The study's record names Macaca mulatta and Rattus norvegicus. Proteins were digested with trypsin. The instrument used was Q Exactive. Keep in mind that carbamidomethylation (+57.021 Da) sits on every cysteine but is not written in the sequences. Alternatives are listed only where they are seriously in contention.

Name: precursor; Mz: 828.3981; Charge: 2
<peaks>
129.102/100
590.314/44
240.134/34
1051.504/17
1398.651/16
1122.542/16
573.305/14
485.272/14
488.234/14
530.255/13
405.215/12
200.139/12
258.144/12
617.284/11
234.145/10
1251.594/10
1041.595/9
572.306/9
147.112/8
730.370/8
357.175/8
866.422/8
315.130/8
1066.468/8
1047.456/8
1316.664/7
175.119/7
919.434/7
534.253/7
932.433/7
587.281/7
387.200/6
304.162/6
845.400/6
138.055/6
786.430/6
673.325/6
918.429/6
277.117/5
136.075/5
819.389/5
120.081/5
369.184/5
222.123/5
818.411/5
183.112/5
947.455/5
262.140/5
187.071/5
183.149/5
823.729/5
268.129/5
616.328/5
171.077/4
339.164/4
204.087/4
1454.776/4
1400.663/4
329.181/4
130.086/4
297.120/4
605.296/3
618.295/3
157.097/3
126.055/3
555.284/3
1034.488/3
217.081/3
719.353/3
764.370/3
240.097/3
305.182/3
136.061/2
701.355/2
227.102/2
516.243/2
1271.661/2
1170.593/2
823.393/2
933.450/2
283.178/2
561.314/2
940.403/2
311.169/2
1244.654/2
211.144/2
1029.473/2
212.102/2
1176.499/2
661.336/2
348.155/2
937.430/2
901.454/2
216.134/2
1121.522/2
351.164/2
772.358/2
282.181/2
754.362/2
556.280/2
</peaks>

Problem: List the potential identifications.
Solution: EKFEAGQFEPSTAKS
Posterior probability: 99%
Also possible: none in contention

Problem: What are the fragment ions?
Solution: 234.145 [y2], 305.182 [y3], 590.314 [y6], 719.353 [y7], 866.422 [y8], 1051.504 [y10], 1122.542 [y11], 1251.594 [y12], 1398.651 [y13], 258.144 [b2], 405.215 [b3], 534.253 [b4], 605.296 [b5], 937.430 [b8], 216.134 [y2-H2O], 572.306 [y6-H2O], 701.355 [y7-H2O], 1034.488 [y10-NH3], 240.134 [b2-H2O], 387.200 [b3-H2O], 516.243 [b4-H2O], 587.281 [b5-H2O], 772.358 [b7-H2O], 919.434 [b8-H2O], 819.389 [parent-H2O 2+], 348.155 [int. FEA], 357.175 [int. PSTA], 485.272 [int. PSTAK], 120.081 [immonium F]

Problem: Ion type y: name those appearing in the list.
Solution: y2, y3, y6, y7, y8, y10, y11, y12 and y13.

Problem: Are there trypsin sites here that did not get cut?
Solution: Total missed: 2 (after K2 and K14).